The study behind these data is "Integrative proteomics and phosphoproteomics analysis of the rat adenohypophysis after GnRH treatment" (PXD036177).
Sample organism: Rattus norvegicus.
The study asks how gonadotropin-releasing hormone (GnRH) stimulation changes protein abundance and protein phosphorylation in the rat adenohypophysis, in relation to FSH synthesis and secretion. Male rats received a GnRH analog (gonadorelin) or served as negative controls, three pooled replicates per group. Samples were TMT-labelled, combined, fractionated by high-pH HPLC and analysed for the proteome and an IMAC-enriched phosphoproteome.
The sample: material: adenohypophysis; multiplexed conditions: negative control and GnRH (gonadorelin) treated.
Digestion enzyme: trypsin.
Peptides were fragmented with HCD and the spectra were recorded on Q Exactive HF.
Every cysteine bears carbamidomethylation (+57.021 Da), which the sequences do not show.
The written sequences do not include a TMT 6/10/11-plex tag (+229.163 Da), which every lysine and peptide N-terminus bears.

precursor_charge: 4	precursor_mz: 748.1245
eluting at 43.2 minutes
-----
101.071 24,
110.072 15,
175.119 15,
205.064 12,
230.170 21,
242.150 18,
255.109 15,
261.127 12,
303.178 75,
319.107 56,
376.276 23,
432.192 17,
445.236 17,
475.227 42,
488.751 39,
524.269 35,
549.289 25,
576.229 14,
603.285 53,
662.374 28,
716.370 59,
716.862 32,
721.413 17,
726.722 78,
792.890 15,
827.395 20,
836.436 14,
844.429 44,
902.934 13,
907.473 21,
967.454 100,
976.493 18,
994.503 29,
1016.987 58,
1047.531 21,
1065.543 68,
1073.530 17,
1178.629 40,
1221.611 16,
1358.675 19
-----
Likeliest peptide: FACNGTVIEHPEYGEVIQLQGDQR (0.99)
Chemical formula: C127[13C]4H202N35[15N]O42S
Calculated monoisotopic mass: 2988.4603 Da
Neutral mass: 2988.469 Da
Peak assignments: 967.454 = b15++ | 303.178 = y2 | 716.370 = y6 | 1016.987 = b16++ | 603.285 = y5 | 844.429 = y7 | 475.227 = y4 | 101.071 = immonium Q | 230.170 = cleaved tag | 827.395 = y7-NH3 | 1358.675 = b10 | 242.150 = internal-IQ | 1073.530 = b17++ | 1221.611 = b9 | 175.119 = y1 | 110.072 = immonium H | 792.890 = b12++ | 576.229 = internal-PEYGE | 902.934 = b14++